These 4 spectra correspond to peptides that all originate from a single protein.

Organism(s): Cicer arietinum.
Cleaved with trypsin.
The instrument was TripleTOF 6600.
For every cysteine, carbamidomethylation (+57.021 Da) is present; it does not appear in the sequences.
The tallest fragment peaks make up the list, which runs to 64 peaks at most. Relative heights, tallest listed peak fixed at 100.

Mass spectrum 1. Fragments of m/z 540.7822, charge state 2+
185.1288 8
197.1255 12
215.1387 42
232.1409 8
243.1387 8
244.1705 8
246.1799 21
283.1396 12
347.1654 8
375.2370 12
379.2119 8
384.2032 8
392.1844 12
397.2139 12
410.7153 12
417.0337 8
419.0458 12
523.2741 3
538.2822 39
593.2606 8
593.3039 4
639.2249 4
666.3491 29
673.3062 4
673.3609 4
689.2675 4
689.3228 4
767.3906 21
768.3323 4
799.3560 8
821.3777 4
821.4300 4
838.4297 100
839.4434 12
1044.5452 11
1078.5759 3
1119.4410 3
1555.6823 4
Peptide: EIATQYEVK
Posterior probability: 0.99
Peak annotations: internal IA (185.1288); a2 (215.1387); b2 (243.1387); y2 (246.1799); y6 2+ (384.2032); internal YEV (392.1844); b4-H2O (397.2139); y7-H2O 2+ (410.7153); y4 (538.2822); y5 (666.3491); b6-NH3 (689.3228); y6 (767.3906); y7 (838.4297)

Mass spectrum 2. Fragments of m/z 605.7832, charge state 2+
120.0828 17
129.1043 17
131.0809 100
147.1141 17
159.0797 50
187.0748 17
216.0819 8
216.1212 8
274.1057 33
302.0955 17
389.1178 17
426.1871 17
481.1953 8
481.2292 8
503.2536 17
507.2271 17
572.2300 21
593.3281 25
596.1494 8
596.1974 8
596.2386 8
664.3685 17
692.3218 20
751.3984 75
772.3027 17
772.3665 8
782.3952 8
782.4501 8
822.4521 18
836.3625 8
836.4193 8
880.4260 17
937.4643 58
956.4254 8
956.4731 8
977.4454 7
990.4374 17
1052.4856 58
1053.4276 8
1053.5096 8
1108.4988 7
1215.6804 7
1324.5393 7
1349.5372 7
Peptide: SADDASAFIGEK
Posterior probability: 0.99
Peak annotations: immonium F (120.0828); a2 (131.0809); y1 (147.1141); b3 (274.1057); y5 (593.3281); y6 (664.3685); y7 (751.3984); y9 (937.4643); y10 (1052.4856)

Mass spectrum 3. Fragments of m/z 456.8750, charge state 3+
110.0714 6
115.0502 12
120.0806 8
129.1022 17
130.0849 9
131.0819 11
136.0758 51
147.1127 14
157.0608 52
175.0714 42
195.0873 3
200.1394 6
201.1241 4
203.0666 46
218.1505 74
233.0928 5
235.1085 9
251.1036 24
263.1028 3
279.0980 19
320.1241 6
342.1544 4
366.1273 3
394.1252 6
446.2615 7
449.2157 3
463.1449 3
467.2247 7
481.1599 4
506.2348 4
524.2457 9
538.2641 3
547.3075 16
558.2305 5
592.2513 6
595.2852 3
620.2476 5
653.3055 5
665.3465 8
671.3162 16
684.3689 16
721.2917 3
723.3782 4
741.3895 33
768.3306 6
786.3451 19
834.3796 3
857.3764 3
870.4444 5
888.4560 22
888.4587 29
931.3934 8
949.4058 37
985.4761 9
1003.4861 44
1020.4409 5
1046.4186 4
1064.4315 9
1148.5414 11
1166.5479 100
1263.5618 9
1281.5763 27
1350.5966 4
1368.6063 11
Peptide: SDYDFGHTLDAK
Posterior probability: 0.99
Peak annotations: immonium H (110.0714); immonium F (120.0806); y1-H2O (129.1022); y1-NH3 (130.0849); immonium Y (136.0758); y1 (147.1127); a2 (175.0714); internal GH (195.0873); y2-H2O (200.1394); y2-NH3 (201.1241); b2 (203.0666); y2 (218.1505); internal DF-CO (235.1085); internal DY-CO (251.1036); internal DF (263.1028); internal DY (279.0980); internal DFG (320.1241); internal FGH (342.1544); b3 (366.1273); internal DYD (394.1252); y4 (446.2615); b4-H2O (463.1449); internal HTLD (467.2247); b4 (481.1599); y5 (547.3075); y6 (684.3689); y7-H2O (723.3782); y7 (741.3895); y8-H2O (870.4444); y8 (888.4587); y9-H2O (985.4761); y9 (1003.4861); y10-H2O (1148.5414); y10 (1166.5479); y11-H2O (1263.5618); y11 (1281.5763); p (1368.6063)

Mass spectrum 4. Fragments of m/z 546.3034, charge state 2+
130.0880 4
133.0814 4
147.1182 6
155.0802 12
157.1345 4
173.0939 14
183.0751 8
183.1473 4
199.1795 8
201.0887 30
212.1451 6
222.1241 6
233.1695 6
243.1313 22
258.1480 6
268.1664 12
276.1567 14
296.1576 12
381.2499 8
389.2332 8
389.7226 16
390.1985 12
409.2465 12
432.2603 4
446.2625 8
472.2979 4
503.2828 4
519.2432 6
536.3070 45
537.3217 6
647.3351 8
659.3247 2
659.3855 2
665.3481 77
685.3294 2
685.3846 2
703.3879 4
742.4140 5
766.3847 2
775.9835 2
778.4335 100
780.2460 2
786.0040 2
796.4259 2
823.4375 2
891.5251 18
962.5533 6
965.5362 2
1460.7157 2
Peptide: EAIIEFIEK
Posterior probability: 0.99
Peak annotations: y1-NH3 (130.0880); a2 (173.0939); b2-H2O (183.0751); b2 (201.0887); internal IE (243.1313); y2-H2O (258.1480); y2 (276.1567); b3-H2O (296.1576); y3 (389.2332); y6 2+ (389.7226); b4-H2O (409.2465); y7 2+ (446.2625); internal IIEF (503.2828); internal EFIE (519.2432); y4 (536.3070); y5-H2O (647.3351); y5 (665.3481); y6 (778.4335); y7 (891.5251); y8 (962.5533)

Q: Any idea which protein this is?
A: Protein disulfide-isomerase (LOC101512854, A0A1S2YBR2).

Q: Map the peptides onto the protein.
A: EIATQYEVK (132-140), SADDASAFIGEK (184-195), SDYDFGHTLDAK (223-234), EAIIEFIEK (506-514).

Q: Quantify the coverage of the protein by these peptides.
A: They cover 8% of the protein, 42 of its 539 residues.